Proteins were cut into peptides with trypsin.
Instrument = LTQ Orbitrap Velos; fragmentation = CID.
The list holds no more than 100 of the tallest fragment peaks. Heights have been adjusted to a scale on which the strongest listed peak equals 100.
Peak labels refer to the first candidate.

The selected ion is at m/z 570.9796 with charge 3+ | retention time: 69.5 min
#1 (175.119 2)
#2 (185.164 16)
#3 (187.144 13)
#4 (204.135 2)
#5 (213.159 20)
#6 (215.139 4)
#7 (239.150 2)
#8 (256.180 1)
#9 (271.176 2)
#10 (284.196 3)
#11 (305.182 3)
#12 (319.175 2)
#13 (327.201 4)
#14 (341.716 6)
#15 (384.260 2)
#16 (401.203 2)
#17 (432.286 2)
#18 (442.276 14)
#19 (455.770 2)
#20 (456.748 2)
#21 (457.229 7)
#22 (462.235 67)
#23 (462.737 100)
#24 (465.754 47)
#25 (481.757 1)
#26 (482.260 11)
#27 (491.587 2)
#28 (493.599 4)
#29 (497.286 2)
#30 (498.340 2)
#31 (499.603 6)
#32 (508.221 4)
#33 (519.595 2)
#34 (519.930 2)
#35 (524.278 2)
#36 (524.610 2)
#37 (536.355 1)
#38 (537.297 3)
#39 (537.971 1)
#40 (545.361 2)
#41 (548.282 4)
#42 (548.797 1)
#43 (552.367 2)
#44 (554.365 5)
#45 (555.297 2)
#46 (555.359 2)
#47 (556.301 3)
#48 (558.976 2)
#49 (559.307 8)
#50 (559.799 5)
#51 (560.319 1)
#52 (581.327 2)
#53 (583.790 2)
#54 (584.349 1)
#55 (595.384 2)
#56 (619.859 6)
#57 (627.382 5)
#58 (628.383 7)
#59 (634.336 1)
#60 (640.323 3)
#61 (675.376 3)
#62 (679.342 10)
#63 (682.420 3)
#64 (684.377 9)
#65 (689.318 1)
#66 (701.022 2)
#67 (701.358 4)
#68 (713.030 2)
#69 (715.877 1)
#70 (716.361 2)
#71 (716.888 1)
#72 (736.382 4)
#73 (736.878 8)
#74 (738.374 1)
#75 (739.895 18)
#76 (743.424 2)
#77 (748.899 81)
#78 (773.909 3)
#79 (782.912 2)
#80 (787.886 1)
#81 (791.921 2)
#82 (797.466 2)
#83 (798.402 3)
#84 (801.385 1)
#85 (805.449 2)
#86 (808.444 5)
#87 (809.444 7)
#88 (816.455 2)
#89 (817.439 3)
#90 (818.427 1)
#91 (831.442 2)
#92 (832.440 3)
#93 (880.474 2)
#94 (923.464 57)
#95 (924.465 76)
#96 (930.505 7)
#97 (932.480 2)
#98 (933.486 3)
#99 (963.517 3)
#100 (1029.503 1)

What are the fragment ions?
y4 = 432.286 | y5 +L = 545.361 | y6 +H = 682.420 | y6^2 = 341.716 | y7 +D = 797.466 | y8^2 +L = 455.770 | y10^2 +KE = 584.349 | y11^2 +A = 619.859 | y12^2 +Q[Deamidated] = 684.377 | y13^2 +E = 748.899 | y13^3 = 499.603 | y14^2 +I = 805.449 | y14^3 = 537.297 | b2 +TI = 215.139 | b7 = 801.385 | b7^2 = 401.203 | b9 +LD = 1029.503 | b10^2 +H = 583.790 | b11^2 +L = 640.323 | b14^2 +LAT = 782.912 | y12-18^2 = 675.376 | y13-18^2 = 739.895 | b14-18^2 = 773.909 | a2 = 187.144

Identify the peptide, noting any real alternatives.
TIEQ[Deamidated]AKELDHLLATK [high]